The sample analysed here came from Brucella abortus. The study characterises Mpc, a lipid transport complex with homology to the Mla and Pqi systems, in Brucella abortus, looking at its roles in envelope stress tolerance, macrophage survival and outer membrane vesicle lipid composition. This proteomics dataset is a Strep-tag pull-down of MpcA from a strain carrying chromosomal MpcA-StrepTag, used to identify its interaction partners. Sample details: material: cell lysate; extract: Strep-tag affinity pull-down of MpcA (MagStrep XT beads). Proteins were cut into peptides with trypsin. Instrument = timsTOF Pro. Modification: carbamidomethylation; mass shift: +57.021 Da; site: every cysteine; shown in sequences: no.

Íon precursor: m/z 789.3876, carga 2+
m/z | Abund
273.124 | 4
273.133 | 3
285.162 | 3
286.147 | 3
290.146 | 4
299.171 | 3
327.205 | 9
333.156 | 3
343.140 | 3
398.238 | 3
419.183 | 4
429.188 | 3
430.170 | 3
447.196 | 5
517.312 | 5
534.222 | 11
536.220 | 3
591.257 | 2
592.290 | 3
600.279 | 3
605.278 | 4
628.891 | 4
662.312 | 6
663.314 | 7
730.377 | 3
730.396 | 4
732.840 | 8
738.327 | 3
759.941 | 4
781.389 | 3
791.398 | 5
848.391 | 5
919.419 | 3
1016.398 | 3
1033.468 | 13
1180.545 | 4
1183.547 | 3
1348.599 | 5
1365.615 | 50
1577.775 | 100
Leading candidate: IVNAFNAWKDEDR
How sure: 0.99
Alternative assignments: none found
Mods: none
Molecular formula: C70H104N20O22
Calculated monoisotopic mass: 1576.7634 Da
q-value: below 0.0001
Species: Brucella abortus
Observed mass: 1576.761 Da
Annotated peaks:
273.124	y2-NH3
290.146	y2
327.205	b3
333.156	int NAF
398.238	b4
419.183	y3
447.196	int NAFN
534.222	y4
662.312	y5
730.396	b7
732.840	y12^2+
848.391	y6
919.419	y7
1033.468	y8
1180.545	y9
1348.599	y11-NH3
1365.615	y11
1577.775	prec